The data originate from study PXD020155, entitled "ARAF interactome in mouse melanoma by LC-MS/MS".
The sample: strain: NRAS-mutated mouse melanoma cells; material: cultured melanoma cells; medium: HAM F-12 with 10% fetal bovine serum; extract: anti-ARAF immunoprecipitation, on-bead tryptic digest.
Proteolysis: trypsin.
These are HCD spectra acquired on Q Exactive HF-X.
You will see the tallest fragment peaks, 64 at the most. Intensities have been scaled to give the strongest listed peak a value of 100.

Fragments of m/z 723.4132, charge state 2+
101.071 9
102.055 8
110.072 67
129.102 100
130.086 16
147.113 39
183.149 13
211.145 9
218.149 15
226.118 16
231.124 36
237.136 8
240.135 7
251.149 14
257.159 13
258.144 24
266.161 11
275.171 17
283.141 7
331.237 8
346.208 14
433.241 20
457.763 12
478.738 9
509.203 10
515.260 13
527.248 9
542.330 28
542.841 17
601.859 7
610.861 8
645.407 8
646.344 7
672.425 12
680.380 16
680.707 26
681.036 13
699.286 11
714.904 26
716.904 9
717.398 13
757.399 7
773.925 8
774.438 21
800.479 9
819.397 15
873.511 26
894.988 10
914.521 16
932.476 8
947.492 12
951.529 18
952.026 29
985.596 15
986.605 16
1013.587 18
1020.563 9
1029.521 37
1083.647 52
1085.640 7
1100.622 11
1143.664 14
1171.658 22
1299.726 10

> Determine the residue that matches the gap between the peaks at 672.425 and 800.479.
The two peaks differ by 128.054; this matches glutamine (Q), residue mass 128.059.

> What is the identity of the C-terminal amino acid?
K, lysine.

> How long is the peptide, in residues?
13 residues long.

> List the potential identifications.
#1 IGRFVVQNVSAQK (0.99)

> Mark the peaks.
147.113 y1, 275.171 y2, 346.208 y3, 433.241 y4, 672.425 b6, 800.479 b7, 914.521 b8, 457.763 b8++, 1013.587 b9, 1100.622 b10, 1171.658 b11, 1299.726 b12, 129.102 y1-H2O, 130.086 y1-NH3, 257.159 y2-H2O, 258.144 y2-NH3, 985.596 a9, 1143.664 a11, 714.904 prec-NH3++, 101.071 imm. Q
Probably mixed in: KHLEINPDHPIVETLRQK, charge 3, m/z 723.07; its peaks: 266.161 b2, 645.407 y5, 873.511 y7, 947.492 b8, 986.605 y8, 1083.647 y9